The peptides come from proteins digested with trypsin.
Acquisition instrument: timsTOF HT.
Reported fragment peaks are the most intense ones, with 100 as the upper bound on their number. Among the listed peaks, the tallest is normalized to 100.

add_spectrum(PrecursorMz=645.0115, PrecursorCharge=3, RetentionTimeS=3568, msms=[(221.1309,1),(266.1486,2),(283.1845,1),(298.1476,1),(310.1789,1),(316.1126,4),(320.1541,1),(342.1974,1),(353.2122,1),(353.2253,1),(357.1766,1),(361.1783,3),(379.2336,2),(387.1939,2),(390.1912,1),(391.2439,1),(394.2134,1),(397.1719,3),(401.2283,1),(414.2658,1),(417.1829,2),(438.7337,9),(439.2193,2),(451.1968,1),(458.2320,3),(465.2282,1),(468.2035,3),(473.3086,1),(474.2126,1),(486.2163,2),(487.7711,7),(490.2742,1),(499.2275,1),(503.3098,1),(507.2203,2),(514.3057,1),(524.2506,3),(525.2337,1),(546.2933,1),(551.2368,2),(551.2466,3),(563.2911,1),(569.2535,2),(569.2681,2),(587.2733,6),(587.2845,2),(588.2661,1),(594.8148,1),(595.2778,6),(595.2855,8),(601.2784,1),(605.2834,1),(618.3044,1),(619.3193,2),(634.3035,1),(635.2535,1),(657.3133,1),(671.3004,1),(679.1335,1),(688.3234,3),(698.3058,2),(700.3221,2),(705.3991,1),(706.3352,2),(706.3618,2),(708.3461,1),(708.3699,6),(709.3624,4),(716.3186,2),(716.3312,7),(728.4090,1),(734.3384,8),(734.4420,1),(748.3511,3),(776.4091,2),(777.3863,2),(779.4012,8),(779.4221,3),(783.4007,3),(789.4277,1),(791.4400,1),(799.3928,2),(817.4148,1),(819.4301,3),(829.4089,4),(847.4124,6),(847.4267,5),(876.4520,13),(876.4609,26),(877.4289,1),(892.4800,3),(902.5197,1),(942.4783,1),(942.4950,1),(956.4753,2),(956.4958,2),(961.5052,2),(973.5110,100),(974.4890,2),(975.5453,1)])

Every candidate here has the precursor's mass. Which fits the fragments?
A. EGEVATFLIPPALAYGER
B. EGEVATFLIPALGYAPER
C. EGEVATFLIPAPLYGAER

EGEVATFLIPPALAYGER, option A. Matched b and y ions stand at 14 for A, 8 for B and 11 for C.

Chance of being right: 0.99
Fragment annotation:
m/z 361.1783: y3
m/z 524.2506: y4
m/z 595.2855: y5
m/z 298.1476: y5++
m/z 708.3699: y6
m/z 779.4012: y7
m/z 876.4609: y8
m/z 438.7337: y8++
m/z 973.5110: y9
m/z 316.1126: b3
m/z 486.2163: b5
m/z 587.2733: b6
m/z 734.3384: b7
m/z 847.4267: b8
m/z 507.2203: y4-NH3
m/z 956.4753: y9-NH3
m/z 397.1719: b4-H2O
m/z 468.2035: b5-H2O
m/z 569.2535: b6-H2O
m/z 716.3312: b7-H2O
m/z 829.4089: b8-H2O
m/z 942.4950: b9-H2O
m/z 819.4301: a8
m/z 266.1486: internal PPA
m/z 357.1766: internal GEVA
m/z 379.2336: internal IPPA